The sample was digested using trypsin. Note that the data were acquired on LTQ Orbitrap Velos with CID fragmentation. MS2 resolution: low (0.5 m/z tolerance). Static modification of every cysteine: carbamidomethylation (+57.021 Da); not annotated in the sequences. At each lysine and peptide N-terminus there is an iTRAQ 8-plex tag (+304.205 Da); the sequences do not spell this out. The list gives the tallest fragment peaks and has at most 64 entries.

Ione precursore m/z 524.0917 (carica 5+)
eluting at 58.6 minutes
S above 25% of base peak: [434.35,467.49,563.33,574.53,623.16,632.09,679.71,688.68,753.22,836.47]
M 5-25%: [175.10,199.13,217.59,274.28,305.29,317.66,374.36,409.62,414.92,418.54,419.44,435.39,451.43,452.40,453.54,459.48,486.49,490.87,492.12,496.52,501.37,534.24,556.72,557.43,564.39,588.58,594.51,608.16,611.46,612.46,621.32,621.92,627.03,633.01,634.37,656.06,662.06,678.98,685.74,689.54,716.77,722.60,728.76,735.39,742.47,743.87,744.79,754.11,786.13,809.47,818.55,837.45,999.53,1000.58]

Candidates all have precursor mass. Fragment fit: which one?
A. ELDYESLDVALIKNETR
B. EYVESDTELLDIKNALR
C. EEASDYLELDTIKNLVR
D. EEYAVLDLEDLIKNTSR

Answer: C

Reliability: confident
Peak labels:
ion	m/z
y(1)	175.10
y(2)	274.28
b(1)	434.35
b(1) iso1	435.39
y(5)^2	467.49
y(4)	501.37
b(2)	563.33
b(2) iso1	564.39
y(7)^2	574.53
y(12)^3	594.51
b(8)-18^2	612.46
b(8)^2	621.32
y(8)^2	632.09
b(3)	634.37
y(14)^3	662.06
y(15)^3	685.74
y(9)^2	688.68
y(16)^3	728.76
b(10)^2	735.39
y(10)^2	753.22
b(11)^2	786.13
y(11)^2	809.47
b(5)-18	818.55
b(5)	836.47
b(5) iso1	837.45
b(6)	999.53
b(6) iso1	1000.58